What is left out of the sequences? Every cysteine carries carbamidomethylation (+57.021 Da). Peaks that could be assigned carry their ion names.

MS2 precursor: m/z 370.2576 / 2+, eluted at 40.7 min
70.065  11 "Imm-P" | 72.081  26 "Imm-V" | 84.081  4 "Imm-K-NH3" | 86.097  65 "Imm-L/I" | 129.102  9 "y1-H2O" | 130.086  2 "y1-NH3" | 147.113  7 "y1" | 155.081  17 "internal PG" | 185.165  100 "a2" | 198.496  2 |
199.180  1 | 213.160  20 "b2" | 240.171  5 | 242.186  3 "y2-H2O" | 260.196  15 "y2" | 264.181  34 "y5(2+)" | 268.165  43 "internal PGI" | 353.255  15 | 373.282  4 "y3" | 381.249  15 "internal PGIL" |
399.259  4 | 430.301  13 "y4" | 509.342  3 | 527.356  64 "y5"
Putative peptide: LVPGILK
ID confidence: 0.99
Modified residues: none
Elemental formula: C36H66N8O8
Theoretical neutral mass: 738.5004 Da
Precursor error: +0.4 ppm
Explained intensity: 94%
Protein match: Carboxypeptidase (SMACR_01911, A0A8S8ZX07)
Stretches of unproven order: L1-V2

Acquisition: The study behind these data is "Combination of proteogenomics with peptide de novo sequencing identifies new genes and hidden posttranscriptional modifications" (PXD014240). Organism(s): Sordaria macrospora. Experimental condition: strain: R19027 (wild type); genotype: wild type; genome: PRJNA391581; material: mycelium; time: 7 days; medium: BMM liquid medium; method: trypsin digestion, pH 8. Digested with trypsin.